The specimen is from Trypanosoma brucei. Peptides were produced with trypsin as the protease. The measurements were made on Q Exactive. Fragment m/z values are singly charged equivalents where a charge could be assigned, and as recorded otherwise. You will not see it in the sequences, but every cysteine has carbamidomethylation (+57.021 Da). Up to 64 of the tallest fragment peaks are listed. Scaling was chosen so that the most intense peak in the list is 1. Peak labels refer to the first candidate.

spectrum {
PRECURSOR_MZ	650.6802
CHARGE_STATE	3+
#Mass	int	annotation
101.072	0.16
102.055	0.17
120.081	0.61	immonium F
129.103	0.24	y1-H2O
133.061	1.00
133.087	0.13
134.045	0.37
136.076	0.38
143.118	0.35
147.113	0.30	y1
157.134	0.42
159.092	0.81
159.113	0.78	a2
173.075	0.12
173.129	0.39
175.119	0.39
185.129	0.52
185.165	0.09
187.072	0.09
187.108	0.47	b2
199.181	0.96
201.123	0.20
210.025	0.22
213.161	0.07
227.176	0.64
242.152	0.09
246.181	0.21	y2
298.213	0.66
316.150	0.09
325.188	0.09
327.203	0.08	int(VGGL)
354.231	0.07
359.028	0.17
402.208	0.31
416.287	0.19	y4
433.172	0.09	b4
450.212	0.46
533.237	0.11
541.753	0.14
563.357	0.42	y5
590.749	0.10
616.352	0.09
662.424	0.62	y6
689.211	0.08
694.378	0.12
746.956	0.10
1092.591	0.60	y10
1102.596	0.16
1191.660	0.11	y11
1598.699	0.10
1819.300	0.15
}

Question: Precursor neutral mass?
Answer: M = (m/z − 1.00728) × 3 = 1949.019 Da.

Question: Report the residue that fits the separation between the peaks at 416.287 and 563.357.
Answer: The difference is 147.070, which corresponds to phenylalanine (F), residue mass 147.068.

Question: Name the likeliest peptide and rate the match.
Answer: SVMDVGGLVSDDIVFGIVK (0.99)